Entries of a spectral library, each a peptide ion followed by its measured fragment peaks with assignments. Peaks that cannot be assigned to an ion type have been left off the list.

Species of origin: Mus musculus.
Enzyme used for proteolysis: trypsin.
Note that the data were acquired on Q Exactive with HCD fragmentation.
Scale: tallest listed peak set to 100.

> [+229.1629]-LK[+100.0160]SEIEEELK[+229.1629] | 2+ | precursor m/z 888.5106
230.170, 100 "intact tag"; 343.254, 7 "b1"; 372.177, 5 "internal EIE"; 376.276, 49 "y1"; 489.360, 22 "y2"
543.372, 5 "a2"; 571.365, 17 "b2"; 618.402, 11 "y3"; 658.398, 6 "b3"; 747.440, 6 "y4"
759.444, 5 "a4"; 787.440, 15 "b4"; 876.485, 8 "y5"; 879.498, 6 "p-H2O 2+"; 900.523, 8 "b5"
989.571, 6 "y6"; 1029.568, 11 "b6"; 1158.615, 6 "b7"; 1205.646, 6 "y8"; 1287.652, 8 "b8"
ID confidence: 90%